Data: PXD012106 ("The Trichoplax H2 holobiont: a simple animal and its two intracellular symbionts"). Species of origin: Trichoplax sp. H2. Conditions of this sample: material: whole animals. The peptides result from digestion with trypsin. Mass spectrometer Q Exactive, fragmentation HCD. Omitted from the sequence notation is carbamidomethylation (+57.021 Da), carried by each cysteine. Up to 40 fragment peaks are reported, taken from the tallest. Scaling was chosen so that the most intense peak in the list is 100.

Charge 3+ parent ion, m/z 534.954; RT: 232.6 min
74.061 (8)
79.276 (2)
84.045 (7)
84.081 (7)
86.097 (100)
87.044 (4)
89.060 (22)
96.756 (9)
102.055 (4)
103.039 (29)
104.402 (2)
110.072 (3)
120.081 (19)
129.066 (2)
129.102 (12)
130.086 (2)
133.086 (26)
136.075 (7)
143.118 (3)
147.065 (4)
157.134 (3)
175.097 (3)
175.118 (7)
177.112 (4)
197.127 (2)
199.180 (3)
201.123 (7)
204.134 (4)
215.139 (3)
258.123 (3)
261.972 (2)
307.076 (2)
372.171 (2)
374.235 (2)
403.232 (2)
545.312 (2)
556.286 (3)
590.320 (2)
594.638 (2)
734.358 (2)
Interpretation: LGQWAIVTGSTDGIGK
Probability correct: 90%
Runners-up: nothing close
Elemental formula: C71H115N19O23
Calculated monoisotopic mass: 1601.8413 Da
Explained intensity: 46%
Backbone bonds with an ion: 6 of 15
Identified fragments:
y1^2	74.06
Imm-Q-NH3	84.05
Imm-K-NH3	84.08
Imm-L/I	86.10
y1-H2O	129.10
y1-NH3	130.09
a2	143.12
y2	204.13
y4	374.24
b5	556.29
y6	590.32
y8	734.36